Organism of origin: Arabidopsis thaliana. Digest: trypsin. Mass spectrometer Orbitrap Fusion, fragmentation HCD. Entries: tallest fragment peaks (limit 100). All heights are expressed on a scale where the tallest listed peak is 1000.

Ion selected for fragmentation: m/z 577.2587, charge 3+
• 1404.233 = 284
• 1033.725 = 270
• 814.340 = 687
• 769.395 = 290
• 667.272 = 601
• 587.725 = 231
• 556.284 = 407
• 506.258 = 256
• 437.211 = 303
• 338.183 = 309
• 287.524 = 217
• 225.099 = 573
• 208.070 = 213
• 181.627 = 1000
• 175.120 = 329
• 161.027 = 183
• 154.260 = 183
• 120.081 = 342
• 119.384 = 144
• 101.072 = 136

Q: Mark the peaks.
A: y1 +R at 175.120, y3 +FD at 437.211, y5 +DD at 667.272, y6 +F at 814.340, b2 +SH at 225.099, b3 +I at 338.183, b5 +FA at 556.284, b7 +VN at 769.395, imm(F) at 120.081

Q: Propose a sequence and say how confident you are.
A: SHIFAVNM(ox)FDDFDR
Match confidence: confident

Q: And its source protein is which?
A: Eukaryotic translation initiation factor 3 subunit B (TIF3B1, Q9C5Z1), residues 133 to 146; number of other genes with the same peptide: 4.

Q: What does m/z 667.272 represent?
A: m/z 667.272: y5, the last 5 residues (DDFDR), charge 1+.

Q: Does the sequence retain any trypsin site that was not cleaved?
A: Zero missed sites.